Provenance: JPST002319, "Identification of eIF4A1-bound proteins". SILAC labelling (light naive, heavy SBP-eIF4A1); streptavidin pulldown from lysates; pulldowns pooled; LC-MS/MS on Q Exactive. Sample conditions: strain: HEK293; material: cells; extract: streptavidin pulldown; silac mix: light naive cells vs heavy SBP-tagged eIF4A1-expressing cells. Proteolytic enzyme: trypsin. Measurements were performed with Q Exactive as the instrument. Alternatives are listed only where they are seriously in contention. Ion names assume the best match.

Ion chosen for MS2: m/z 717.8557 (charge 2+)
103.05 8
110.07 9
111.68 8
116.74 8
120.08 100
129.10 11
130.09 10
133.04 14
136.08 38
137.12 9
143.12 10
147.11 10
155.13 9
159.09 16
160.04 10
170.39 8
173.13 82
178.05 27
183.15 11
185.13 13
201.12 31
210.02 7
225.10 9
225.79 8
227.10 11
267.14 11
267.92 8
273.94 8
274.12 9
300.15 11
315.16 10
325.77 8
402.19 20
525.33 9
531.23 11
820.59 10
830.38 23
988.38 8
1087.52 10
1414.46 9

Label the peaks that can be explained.
y(1)+ +K[+8.0142] 155.13
y(2)+ +C[+57.0215] 315.16
y(3)+ +S 402.19
y(4)+ +E 531.23
y(7)+ +GEI 830.38
y(10)+ +GSI 1087.52
b(2)+ +SL 201.12
y(1)-H2O+ 137.12
a(2)+ 173.13
internal IGE 300.15
immonium F 120.08
immonium C(cam) 133.04

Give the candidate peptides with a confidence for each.
SLFGSIGEIESC[+57.0215]K[+8.0142]
Confidence: 99%
Runners-up: -

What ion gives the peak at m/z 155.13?
m/z 155.13, ion y(1)+, the last residue (K), charge 1+.

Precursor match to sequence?
Theory gives m/z 717.8549; the error is then +1.2 ppm.

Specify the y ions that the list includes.
y1, y2, y3, y4, y7 and y10.

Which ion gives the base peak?
The signal at m/z 120.08 is annotated immonium F: the immonium ion of phenylalanine.